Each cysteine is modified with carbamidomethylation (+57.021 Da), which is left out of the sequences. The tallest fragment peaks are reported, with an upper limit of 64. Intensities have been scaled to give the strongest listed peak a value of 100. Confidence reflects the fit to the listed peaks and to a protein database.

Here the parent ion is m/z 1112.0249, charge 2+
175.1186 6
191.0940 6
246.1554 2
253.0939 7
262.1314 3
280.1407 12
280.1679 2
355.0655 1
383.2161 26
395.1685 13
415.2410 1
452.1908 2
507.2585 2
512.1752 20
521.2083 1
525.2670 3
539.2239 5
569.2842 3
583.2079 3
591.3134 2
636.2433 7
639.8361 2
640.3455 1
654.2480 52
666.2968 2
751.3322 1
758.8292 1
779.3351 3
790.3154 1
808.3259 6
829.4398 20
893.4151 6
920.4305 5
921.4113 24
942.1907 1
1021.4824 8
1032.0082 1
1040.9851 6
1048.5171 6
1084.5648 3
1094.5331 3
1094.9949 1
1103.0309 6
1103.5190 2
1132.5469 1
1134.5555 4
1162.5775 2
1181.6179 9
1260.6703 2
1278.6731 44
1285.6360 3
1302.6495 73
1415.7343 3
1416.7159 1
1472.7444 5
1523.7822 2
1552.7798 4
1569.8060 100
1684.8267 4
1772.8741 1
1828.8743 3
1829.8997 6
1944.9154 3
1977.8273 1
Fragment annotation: 175.12 (y1 +R), 246.16 (y2 +A), 383.22 (y3 +H), 569.28 (y5 +AD), 920.43 (y8 +STY), 1021.48 (y9 +T), 1134.56 (y10 +L), 1302.65 (y12 +PA), 1415.73 (y13 +L), 1472.74 (y14 +G), 1569.81 (y15 +P), 1684.83 (y16 +D), 1828.87 (y18 +GS), 1040.99 (y20 2+ +HD), 280.14 (b3 +AAH), 395.17 (b4 +D), 452.19 (b5 +G), 539.22 (b6 +S), 654.25 (b7 +D), 808.33 (b9 +PG), 921.41 (b10 +L), 1552.78 (y15-NH3), 262.13 (b3-H2O), 521.21 (b6-H2O), 636.24 (b7-H2O), 790.32 (b9-H2O), 1285.64 (b14-H2O), 893.42 (a10), 1103.03 (precursor-H2O 2+), 1103.52 (precursor-NH3 2+), 253.09 (int. HD)
Plausible peptides: {"AAHDGSDPGLPALTSTYADHAR": "99%"}
Molecular formula: C94H143N29O34
Calculated monoisotopic mass: 2222.0352 Da
Error: +0.0 ppm
Species: Streptomyces rimosus
Residues whose order the peaks leave open: P11-A12, S15-Y17, A18-D19

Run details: The analysed material came from Streptomyces rimosus subsp. rimosus. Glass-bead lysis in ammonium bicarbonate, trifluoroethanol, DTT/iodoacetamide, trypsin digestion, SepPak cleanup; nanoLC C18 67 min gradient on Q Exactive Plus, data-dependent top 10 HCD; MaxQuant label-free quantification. Sample conditions: material: cells. Proteins were proteolysed with trypsin. The software merged each recognised isotope cluster into one peak at charge 1.